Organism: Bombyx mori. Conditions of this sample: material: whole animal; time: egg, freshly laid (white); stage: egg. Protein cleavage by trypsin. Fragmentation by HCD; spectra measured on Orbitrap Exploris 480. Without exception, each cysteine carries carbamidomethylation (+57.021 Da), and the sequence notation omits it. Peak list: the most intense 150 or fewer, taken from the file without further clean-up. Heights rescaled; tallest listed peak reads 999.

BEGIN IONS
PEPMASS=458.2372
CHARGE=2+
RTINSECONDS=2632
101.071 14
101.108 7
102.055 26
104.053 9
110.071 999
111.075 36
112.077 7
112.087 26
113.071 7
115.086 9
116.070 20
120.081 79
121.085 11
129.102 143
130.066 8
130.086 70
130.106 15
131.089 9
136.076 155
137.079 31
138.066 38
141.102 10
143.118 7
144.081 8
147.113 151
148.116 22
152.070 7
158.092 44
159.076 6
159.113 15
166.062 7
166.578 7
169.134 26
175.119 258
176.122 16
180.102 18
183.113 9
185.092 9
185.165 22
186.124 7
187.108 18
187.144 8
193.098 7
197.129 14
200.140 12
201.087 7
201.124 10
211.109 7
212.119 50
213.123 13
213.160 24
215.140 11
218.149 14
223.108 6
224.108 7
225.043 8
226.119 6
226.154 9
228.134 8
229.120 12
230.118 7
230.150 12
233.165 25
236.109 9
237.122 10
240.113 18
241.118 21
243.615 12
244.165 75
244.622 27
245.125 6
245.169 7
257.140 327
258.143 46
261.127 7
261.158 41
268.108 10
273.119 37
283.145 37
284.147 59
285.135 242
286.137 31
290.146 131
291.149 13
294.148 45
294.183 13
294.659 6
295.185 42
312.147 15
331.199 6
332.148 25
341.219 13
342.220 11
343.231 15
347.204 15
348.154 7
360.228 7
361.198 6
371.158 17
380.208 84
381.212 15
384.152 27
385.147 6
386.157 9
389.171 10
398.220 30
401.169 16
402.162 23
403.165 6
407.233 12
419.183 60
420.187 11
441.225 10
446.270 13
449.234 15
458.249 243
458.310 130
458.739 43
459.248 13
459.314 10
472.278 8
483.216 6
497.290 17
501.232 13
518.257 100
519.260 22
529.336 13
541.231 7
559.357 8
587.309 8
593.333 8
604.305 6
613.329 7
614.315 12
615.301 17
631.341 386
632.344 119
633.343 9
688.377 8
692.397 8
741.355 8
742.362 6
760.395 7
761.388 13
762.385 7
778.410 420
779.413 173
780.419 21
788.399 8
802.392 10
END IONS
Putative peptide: HFLVEDR - near certain
Modifications: none; Molecular formula: C41H62N12O12; Theoretical neutral mass: 914.4610 Da; Explained intensity: 63%; Bonds covered: 6 of 6; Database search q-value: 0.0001; Observed mass: 914.460 Da; Residues whose order the peaks leave open: none
Peak annotations: immonium E (102.055) | immonium H (110.071) | immonium H isotope (111.075) | immonium H 2nd isotope (112.077) | immonium R-NH3 (112.087) | immonium F (120.081) | immonium F isotope (121.085) | y1-NH3+ (158.092) | y1+ (175.119) | y1+ isotope (176.122) | internal-LV-CO (185.165) | internal-VE-CO (201.124) | internal-VE-H2O (211.109) | internal-LV (213.160) | internal-VE (229.120) | internal-FL-CO (233.165) | a2+ (257.140) | a2+ isotope (258.143) | internal-FL (261.158) | y2-NH3+ (273.119) | b2+ (285.135) | b2+ isotope (286.137) | y2+ (290.146) | y2+ isotope (291.149) | internal-FLV (360.228) | b3-H2O+ (380.208) | b3-H2O+ isotope (381.212) | b3+ (398.220) | y3-NH3+ (402.162) | y3-NH3+ isotope (403.165) | precursor-H2O++ (449.234) | b4+ (497.290) | y4-NH3+ (501.232) | y4+ (518.257) | y4+ isotope (519.260) | y5-H2O+ (613.329) | y5-NH3+ (614.315) | y5+ (631.341) | y5+ isotope (632.344) | y5+ 2nd isotope (633.343) | b6+ (741.355) | b6+ isotope (742.362) | y6-H2O+ (760.395) | y6-NH3+ (761.388) | y6-NH3+ isotope (762.385) | y6+ (778.410) | y6+ isotope (779.413) | y6+ 2nd isotope (780.419)